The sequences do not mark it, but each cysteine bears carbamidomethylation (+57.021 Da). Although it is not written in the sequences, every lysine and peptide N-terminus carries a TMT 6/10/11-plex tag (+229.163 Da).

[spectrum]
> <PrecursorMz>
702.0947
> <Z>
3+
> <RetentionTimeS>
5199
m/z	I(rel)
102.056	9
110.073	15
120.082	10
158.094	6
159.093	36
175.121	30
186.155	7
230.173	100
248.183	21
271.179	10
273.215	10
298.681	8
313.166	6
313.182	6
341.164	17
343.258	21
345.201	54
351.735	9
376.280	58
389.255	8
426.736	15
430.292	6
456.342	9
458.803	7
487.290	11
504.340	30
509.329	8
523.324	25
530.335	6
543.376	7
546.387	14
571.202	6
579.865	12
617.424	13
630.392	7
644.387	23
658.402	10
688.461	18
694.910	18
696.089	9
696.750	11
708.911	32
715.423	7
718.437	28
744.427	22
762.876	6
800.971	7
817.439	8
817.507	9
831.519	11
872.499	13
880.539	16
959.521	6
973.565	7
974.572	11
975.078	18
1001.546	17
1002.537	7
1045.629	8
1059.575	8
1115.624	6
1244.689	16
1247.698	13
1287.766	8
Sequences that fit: {"N[+0.9840]KLTELEEALQK": "99%"}
Modifications: deamidation on N1; Elemental formula: C85[13C]12H165N18[15N]3O29; Bond coverage: 10 of 11; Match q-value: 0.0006; Protein: Keratin, type II cytoskeletal 5 (Krt5, Q922U2); Protein positions: 424-435; Measured neutral mass: 2103.262 Da
Peaks accounted for:
102.056 → immonium E
230.173 → tag ion
345.201 → b1
351.735 → b2(2+)
376.280 → y1
458.803 → b4(2+)
504.340 → y2
523.324 → b5(2+)
579.865 → b6(2+)
617.424 → y3
644.387 → b7(2+)
688.461 → y4
696.089 → p-18(3+)
708.911 → b8(2+)
744.427 → b9(2+)
800.971 → b10(2+)
817.507 → y5
880.539 → y11(2+)
1287.766 → b7

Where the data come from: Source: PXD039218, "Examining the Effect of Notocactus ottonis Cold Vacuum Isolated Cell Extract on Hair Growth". Sample conditions: organism: Mus musculus; material: skin; treatment: vehicle (propylene glycol, ethanol, water); time: 1 week; fraction: 4. Cleavage enzyme: trypsin. Mass spectrometer: Q Exactive. Fragmentation method: HCD.